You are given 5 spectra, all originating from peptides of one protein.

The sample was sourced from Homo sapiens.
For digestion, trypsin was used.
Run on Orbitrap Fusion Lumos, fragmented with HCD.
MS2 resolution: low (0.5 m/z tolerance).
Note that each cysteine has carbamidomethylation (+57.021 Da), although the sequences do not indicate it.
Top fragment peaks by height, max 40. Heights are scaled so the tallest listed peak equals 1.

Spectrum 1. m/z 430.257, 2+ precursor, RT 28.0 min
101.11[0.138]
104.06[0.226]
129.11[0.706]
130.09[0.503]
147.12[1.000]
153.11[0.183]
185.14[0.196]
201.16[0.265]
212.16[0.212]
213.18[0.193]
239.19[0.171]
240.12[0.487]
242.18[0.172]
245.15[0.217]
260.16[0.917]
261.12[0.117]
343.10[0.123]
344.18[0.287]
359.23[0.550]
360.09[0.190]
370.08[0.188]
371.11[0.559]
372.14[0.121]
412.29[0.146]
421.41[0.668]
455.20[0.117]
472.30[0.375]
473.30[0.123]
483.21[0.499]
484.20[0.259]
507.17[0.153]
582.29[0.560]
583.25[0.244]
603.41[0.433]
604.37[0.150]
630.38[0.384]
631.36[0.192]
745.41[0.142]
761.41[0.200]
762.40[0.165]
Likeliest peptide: QQMLVIK (confidence 0.99)
Peaks accounted for: [(147.12, "y1"), (260.16, "y2"), (359.23, "y3"), (472.30, "y4"), (603.41, "y5"), (129.11, "y1-H2O"), (242.18, "y2-H2O"), (240.12, "b2-NH3"), (370.08, "b3-H2O"), (371.11, "b3-NH3"), (483.21, "b4-H2O"), (582.29, "b5-H2O"), (101.11, "a1"), (421.41, "p-H2O++"), (104.06, "immonium M"), (372.14, "b3-NH3 isotope"), (473.30, "y4 isotope"), (604.37, "y5 isotope")]

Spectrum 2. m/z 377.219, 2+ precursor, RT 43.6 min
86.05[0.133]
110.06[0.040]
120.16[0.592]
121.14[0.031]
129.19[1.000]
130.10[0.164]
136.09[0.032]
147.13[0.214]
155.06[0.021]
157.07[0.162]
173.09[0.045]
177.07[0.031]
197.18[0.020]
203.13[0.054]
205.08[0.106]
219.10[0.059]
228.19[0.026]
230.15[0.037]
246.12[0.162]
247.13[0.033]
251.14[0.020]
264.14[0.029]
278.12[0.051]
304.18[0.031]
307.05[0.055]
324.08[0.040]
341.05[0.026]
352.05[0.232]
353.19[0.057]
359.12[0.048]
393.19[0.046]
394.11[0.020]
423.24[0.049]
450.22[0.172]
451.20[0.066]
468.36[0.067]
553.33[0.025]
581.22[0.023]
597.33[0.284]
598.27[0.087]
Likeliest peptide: GVFGFVK (confidence 0.99)
Peaks accounted for: [(147.13, "y1"), (246.12, "y2"), (393.19, "y3"), (450.22, "y4"), (597.33, "y5"), (157.07, "b2"), (304.18, "b3"), (228.19, "y2-H2O"), (129.19, "a2"), (120.16, "immonium F"), (451.20, "y4 isotope"), (598.27, "y5 isotope")]

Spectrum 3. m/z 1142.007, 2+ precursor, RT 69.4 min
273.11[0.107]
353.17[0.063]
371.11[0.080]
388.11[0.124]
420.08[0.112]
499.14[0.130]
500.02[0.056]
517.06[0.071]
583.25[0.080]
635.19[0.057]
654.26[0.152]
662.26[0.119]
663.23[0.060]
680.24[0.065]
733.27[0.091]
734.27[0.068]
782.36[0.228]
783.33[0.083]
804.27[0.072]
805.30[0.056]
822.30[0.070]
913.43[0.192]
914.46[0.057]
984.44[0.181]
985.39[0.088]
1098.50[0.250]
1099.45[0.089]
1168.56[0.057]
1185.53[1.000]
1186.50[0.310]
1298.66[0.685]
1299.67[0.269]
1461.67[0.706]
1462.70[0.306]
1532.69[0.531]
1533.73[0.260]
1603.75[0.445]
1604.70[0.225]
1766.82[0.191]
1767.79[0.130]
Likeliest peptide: EDSGQYAAYISNAMGAAYSSAR (confidence 0.99)
Peaks accounted for: [(420.08, "y4"), (583.25, "y5"), (654.26, "y6"), (782.36, "y8"), (913.43, "y9"), (984.44, "y10"), (1185.53, "y12"), (1298.66, "y13"), (1461.67, "y14"), (1532.69, "y15"), (1603.75, "y16"), (1766.82, "y17"), (517.06, "b5"), (680.24, "b6"), (822.30, "b8"), (985.39, "b9"), (371.11, "b4-H2O"), (499.14, "b5-H2O"), (662.26, "b6-H2O"), (733.27, "b7-H2O"), (804.27, "b8-H2O"), (1098.50, "b10 or y11"), (783.33, "y8 isotope"), (914.46, "y9 isotope"), (1186.50, "y12 isotope"), (1299.67, "y13 isotope"), (1462.70, "y14 isotope"), (1533.73, "y15 isotope"), (1604.70, "y16 isotope"), (1767.79, "y17 isotope")]

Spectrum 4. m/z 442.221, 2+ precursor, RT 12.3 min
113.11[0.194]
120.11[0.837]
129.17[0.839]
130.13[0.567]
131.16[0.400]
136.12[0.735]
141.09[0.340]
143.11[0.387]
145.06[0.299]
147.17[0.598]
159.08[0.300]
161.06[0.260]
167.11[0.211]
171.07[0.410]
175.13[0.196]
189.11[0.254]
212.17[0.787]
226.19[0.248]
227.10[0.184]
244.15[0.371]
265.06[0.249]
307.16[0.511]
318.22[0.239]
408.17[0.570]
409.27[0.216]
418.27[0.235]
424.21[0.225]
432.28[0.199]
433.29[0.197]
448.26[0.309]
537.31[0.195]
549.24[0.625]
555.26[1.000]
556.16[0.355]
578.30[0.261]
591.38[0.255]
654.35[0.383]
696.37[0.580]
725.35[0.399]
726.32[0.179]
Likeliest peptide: GTAVFTCK (confidence 0.99)
Peaks accounted for: [(147.17, "y1"), (307.16, "y2"), (408.17, "y3"), (555.26, "y4"), (654.35, "y5"), (725.35, "y6"), (159.08, "b2"), (129.17, "y1-H2O"), (537.31, "y4-H2O"), (141.09, "b2-H2O"), (212.17, "b3-H2O"), (120.11, "immonium F"), (409.27, "y3 isotope"), (556.16, "y4 isotope"), (726.32, "y6 isotope")]

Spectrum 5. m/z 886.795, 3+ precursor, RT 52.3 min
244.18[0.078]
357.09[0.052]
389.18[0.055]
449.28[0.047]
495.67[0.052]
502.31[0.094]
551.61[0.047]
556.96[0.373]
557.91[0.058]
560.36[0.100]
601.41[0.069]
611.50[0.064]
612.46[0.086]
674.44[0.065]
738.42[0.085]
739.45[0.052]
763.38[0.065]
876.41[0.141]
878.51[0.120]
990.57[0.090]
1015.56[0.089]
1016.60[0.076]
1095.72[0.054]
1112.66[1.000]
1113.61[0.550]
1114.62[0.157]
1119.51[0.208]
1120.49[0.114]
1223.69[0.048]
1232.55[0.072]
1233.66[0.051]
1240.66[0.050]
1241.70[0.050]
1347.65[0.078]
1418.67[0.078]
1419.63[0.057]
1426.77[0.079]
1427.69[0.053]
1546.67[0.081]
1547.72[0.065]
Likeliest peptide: TPLHANELNEIDAQPGGYHVLTLR (confidence 0.99)
Peaks accounted for: [(389.18, "y3"), (502.31, "y4"), (601.41, "y5"), (738.42, "y6"), (1015.56, "y9"), (1112.66, "y10"), (1240.66, "y11"), (1426.77, "y13"), (449.28, "b4"), (763.38, "b7"), (876.41, "b8"), (990.57, "b9"), (495.67, "b9++"), (1119.51, "b10"), (560.36, "b10++"), (1232.55, "b11"), (1347.65, "b12"), (674.44, "b12++"), (1418.67, "b13"), (1546.67, "b14"), (1223.69, "y11-NH3"), (556.96, "y10++ or y15+++"), (739.45, "y6 isotope"), (1113.61, "y10 isotope"), (1120.49, "b10 isotope"), (1419.63, "b13 isotope"), (1427.69, "y13 isotope"), (1547.72, "b14 isotope")]

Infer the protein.
Obscurin (OBSCN, Q5VST9).